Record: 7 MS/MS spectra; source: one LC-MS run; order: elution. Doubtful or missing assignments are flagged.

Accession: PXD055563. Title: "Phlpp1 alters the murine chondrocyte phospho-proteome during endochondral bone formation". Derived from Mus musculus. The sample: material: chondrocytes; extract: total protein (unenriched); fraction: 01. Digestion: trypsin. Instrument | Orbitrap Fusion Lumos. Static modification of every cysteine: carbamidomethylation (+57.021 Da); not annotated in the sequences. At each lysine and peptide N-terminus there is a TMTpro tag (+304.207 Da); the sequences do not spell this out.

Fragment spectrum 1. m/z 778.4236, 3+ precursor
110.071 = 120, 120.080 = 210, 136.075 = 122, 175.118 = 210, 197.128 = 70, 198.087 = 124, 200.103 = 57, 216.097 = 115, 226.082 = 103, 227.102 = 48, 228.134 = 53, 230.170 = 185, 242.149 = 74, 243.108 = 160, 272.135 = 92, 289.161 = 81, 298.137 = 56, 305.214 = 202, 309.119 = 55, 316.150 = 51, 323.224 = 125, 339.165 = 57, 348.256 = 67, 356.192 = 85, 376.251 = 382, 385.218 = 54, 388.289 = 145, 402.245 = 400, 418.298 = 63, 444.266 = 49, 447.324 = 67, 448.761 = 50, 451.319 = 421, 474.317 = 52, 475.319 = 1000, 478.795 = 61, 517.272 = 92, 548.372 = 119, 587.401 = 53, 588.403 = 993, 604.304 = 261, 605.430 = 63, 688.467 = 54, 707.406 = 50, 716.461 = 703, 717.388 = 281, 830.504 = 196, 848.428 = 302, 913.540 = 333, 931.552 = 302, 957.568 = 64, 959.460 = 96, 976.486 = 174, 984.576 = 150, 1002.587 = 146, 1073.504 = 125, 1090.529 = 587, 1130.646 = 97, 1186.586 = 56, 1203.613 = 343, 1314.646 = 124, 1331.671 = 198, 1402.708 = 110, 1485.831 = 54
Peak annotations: 175.118 (y(1)+), 198.087 (NT-H2O internal), 200.103 (AQ internal), 216.097 (NT internal), 228.134 (IN internal), 242.149 (LQ internal), 243.108 (QN internal), 272.135 (y(2)-NH3+), 289.161 (y(2)+), 298.137 (LSD-H2O internal), 305.214 (tag ion), 316.150 (LSD internal), 348.256 (a(1)+), 356.192 (LQN internal), 376.251 (b(1)+), 385.218 (y(3)-NH3+), 402.245 (y(3)+), 447.324 (a(2)+), 475.319 (b(2)+), 517.272 (y(4)+), 588.403 (b(3)+), 604.304 (y(5)+), 688.467 (a(4)+), 716.461 (b(4)+), 717.388 (y(6)+), 830.504 (b(5)+), 848.428 (y(7)+), 913.540 (b(6)-H2O+), 931.552 (b(6)+), 959.460 (y(8)-NH3+), 976.486 (y(8)+), 984.576 (b(7)-H2O+), 1002.587 (b(7)+), 1073.504 (y(9)-NH3+), 1090.529 (y(9)+), 1130.646 (b(8)+), 1186.586 (y(10)-NH3+), 1203.613 (y(10)+), 1314.646 (y(11)-NH3+), 1331.671 (y(11)+), 1402.708 (y(12)+), 1485.831 (b(11)+)
Proposed peptide: AVLQNTAQINQMLSDLNR - very strong
Bond coverage: 17 of 17; Protein's organism: Mus musculus

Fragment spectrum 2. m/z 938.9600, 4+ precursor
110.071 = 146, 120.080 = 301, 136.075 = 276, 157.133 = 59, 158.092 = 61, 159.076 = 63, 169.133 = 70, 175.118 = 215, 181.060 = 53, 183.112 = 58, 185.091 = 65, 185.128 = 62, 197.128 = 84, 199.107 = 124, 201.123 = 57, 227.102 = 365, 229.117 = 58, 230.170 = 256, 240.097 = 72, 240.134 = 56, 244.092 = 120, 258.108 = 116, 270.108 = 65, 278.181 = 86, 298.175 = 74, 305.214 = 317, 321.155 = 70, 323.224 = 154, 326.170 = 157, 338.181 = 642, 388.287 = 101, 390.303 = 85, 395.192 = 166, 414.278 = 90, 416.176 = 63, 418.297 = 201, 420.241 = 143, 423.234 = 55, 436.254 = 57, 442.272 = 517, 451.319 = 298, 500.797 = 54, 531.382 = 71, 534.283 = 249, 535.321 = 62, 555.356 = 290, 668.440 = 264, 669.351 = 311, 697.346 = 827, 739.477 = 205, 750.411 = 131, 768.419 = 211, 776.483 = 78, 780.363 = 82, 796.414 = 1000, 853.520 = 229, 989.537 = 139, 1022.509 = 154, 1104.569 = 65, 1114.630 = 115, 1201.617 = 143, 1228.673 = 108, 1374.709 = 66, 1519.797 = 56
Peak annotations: 110.071 (imm. H), 120.080 (imm. F), 136.075 (imm. Y), 158.092 (y(1)-NH3+), 175.118 (y(1)+), 270.108 (PDG internal), 278.181 (b(2)++), 305.214 (tag ion), 321.155 (y(2)-NH3+), 338.181 (y(2)+), 414.278 (a(1)+), 442.272 (b(1)+), 500.797 (b(6)++), 555.356 (b(2)+), 668.440 (b(3)+), 739.477 (b(4)+), 750.411 (y(6)+), 853.520 (b(5)+), 989.537 (y(9)-CH4SO+), 1104.569 (y(10)-CH4SO+), 1114.630 (b(7)+), 1201.617 (y(11)-CH4SO+), 1228.673 (b(8)+), 1374.709 (b(9)-NH3+), 1519.797 (b(10)+)
Proposed peptide: HILANFNNYQFFIGENM[Oxidation]NPDGM[Oxidation]VALLDYR - strong
Bond coverage: 12 of 28; Protein's organism: Mus musculus

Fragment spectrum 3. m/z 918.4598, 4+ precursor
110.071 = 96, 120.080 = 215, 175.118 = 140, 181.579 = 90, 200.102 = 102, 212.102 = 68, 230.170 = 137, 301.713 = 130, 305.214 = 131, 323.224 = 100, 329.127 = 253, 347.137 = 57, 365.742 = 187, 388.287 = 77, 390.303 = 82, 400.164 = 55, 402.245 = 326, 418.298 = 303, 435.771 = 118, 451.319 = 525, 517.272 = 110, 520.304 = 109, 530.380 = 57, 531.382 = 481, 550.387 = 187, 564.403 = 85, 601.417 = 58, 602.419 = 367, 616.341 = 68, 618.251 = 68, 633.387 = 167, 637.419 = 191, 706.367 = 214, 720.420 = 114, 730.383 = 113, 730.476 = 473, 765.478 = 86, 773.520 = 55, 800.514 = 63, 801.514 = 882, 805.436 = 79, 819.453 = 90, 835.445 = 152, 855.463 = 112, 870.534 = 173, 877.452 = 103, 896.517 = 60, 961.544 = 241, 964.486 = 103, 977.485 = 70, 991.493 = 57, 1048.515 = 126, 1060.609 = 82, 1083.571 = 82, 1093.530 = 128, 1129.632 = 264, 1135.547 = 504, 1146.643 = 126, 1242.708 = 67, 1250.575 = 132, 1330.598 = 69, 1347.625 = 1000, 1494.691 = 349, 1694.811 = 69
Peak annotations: 110.071 (imm. H), 305.214 (tag ion), 451.319 (y(1)+), 520.304 (b(2)+), 550.387 (y(2)+), 633.387 (b(3)+), 637.419 (y(3)+), 720.420 (b(4)+), 765.478 (y(4)+), 835.445 (b(5)+), 896.517 (y(5)+), 964.486 (b(6)+), 1093.530 (b(7)+)
Proposed peptide: TNISDEESEQATEM[Oxidation]LVHNAQNLMQSVK - moderate; else TNISDEESEQATEMLVHNAQNLM[Oxidation]QSVK - very weak
Protein's organism: Mus musculus
Probably co-isolated: LIAQACVSIFPDSGNFNVDNIR, charge 3, m/z 918.81; its peaks: 175.118 (y(1)+), 402.245 (y(3)+), 517.272 (y(4)+), 531.382 (b(2)+), 602.419 (b(3)+), 616.341 (y(5)+), 730.383 (y(6)+), 730.476 (b(4)+), 801.514 (b(5)+), 877.452 (y(7)+), 961.544 (b(6)+), 991.493 (y(8)+), 1048.515 (y(9)+), 1060.609 (b(7)+), 1135.547 (y(10)+), 1250.575 (y(11)+), 1347.625 (y(12)+), 1494.691 (y(13)+), 1694.811 (y(15)+)

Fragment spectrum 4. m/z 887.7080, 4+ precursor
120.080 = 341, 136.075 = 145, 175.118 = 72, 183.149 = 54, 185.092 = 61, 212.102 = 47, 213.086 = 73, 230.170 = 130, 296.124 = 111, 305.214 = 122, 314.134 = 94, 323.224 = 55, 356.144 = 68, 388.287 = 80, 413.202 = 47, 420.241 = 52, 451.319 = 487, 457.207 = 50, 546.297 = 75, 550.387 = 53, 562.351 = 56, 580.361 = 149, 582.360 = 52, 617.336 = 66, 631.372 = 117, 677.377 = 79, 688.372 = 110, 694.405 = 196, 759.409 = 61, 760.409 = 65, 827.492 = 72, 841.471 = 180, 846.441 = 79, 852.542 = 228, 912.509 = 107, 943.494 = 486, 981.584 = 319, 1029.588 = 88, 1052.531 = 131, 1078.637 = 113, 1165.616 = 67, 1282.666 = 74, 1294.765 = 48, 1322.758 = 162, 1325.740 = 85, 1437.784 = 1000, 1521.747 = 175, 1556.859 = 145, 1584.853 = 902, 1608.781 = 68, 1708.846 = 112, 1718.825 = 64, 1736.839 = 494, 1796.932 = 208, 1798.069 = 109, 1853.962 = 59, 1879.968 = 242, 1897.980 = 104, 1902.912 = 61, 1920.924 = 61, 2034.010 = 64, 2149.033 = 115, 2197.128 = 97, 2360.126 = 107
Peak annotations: 120.080 (imm. F), 136.075 (imm. Y), 185.092 (PD-CO internal), 213.086 (PD internal), 296.124 (PDT-H2O internal), 305.214 (tag ion), 314.134 (PDT internal), 451.319 (y(1)+), 457.207 (PPFD internal), 562.351 (y(2)-H2O+), 580.361 (y(2)+), 677.377 (y(3)-NH3+), 694.405 (y(3)+), 841.471 (y(4)+), 852.542 (b(2)+), 912.509 (y(5)+), 981.584 (b(3)+), 1078.637 (b(4)+), 1294.765 (a(6)+), 1322.758 (b(6)+), 1437.784 (b(7)+), 1556.859 (a(8)+), 1584.853 (b(8)+), 1796.932 (b(10)+), 1879.968 (b(11)-H2O+), 1897.980 (b(11)+), 2197.128 (b(14)+)
Proposed peptide: KDEPPFDFPDTLEGFEYAFNEK - very strong
Bond coverage: 14 of 21

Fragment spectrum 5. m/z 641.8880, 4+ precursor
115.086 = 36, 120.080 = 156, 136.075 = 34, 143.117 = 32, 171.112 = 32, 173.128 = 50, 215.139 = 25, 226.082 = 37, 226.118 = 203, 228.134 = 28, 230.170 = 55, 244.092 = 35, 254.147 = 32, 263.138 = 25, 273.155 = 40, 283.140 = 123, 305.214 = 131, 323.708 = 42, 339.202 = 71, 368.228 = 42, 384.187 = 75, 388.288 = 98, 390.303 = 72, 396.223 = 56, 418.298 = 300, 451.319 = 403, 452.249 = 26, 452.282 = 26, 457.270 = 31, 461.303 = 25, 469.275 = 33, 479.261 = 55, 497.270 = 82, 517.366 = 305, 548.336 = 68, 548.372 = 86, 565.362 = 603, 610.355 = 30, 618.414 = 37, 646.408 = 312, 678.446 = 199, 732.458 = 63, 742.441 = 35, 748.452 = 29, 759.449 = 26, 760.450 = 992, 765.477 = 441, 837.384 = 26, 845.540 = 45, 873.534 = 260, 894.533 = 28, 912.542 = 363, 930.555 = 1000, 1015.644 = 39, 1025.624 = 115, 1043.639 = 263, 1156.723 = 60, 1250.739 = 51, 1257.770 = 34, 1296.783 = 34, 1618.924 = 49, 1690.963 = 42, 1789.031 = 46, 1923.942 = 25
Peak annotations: 120.080 (imm. F), 143.117 (LG-CO internal), 171.112 (LG internal), 215.139 (LT internal), 226.082 (EN-H2O internal), 226.118 (PQ internal), 228.134 (NL internal), 244.092 (EN internal), 283.140 (GPQ internal), 305.214 (tag ion), 339.202 (PQL internal), 384.187 (TGPQ internal), 390.303 (a(1)+), 396.223 (GPQL internal), 418.298 (b(1)+), 451.319 (y(1)+), 517.366 (b(2)+), 548.336 (y(2)-NH3+), 565.362 (y(2)+), 618.414 (a(3)+), 646.408 (b(3)+), 678.446 (y(3)+), 732.458 (a(4)+), 742.441 (b(4)-H2O+), 748.452 (y(4)-NH3+), 760.450 (b(4)+), 765.477 (y(4)+), 845.540 (a(5)+), 873.534 (b(5)+), 894.533 (y(5)-H2O+), 912.542 (y(5)+), 930.555 (b(6)+), 1015.644 (a(7)+), 1025.624 (y(6)+), 1043.639 (b(7)+), 1156.723 (b(8)+), 1250.739 (y(8)+), 1257.770 (b(9)+), 1296.783 (b(10)-H2O+)
Proposed peptide: IVENLGILTGPQLFSLNK - very strong
Bond coverage: 16 of 17; Protein's organism: Mus musculus

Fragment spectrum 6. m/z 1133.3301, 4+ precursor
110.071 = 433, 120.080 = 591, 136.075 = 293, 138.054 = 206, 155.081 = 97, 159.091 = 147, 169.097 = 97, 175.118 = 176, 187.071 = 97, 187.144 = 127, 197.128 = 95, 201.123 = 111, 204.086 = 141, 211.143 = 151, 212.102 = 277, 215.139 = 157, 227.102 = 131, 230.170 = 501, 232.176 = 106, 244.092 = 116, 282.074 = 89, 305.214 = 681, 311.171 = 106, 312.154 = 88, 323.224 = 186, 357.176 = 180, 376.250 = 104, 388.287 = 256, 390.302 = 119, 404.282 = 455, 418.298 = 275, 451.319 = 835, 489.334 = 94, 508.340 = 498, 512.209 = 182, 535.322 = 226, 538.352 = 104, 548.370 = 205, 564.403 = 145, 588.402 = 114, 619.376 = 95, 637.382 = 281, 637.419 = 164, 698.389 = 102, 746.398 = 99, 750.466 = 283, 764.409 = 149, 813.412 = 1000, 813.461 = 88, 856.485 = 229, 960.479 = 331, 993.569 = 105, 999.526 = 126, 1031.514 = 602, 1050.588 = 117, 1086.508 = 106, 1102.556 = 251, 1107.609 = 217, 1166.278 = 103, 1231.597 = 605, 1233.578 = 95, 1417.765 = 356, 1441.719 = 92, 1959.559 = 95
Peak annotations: 120.080 (imm. F), 136.075 (imm. Y), 155.081 (PG internal), 159.091 (imm. W), 187.071 (EG internal), 187.144 (LT-CO internal), 197.128 (LT-H2O internal), 201.123 (TV internal), 212.102 (NP internal), 215.139 (LT internal), 227.102 (EP internal), 244.092 (NE internal), 305.214 (tag ion), 311.171 (PNV internal), 357.176 (NEL internal), 404.282 (b(1)+), 451.319 (y(1)+), 508.340 (y(2)+), 512.209 (PGNNE internal), 535.322 (b(2)+), 619.376 (y(3)-H2O+), 637.382 (y(3)+), 698.389 (b(3)+), 750.466 (y(4)+), 813.412 (b(4)+), 960.479 (b(5)+), 993.569 (y(6)+), 1031.514 (b(6)+), 1050.588 (y(7)+), 1102.556 (b(7)+), 1107.609 (y(8)+), 1231.597 (b(8)+), 1417.765 (y(11)+)
Proposed peptide: VMYDFAAEPGNNELTVTEGEIITVTNPNVGGGWLEGK - strong
Bond coverage: 16 of 36; Protein's organism: Mus musculus

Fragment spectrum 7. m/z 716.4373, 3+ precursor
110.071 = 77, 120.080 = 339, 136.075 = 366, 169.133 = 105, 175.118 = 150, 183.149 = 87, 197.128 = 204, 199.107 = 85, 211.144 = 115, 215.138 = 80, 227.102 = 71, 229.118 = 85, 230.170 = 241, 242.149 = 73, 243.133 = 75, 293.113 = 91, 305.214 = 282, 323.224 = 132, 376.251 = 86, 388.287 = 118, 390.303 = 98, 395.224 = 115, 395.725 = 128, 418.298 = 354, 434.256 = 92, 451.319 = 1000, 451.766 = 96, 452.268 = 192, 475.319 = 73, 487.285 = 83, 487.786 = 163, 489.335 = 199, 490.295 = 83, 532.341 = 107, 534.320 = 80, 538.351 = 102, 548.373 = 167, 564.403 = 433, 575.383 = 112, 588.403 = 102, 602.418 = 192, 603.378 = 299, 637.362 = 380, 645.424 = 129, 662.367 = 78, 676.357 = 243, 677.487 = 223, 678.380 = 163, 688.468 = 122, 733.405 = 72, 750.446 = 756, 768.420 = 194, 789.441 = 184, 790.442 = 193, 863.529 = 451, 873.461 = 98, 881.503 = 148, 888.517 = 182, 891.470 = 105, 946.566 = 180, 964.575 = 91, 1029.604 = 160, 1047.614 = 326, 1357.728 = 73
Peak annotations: 120.080 (imm. F), 136.075 (imm. Y), 305.214 (tag ion), 451.319 (y(1)+), 564.403 (y(2)+), 637.362 (b(3)+), 677.487 (y(3)+), 750.446 (b(4)+), 863.529 (b(5)+), 946.566 (b(6)-H2O+), 964.575 (b(6)+), 1047.614 (b(7)-H2O+), 1357.728 (b(9)+)
Proposed peptide: FNALITTYEILLK - very strong
Bond coverage: 8 of 12; Protein's organism: Mus musculus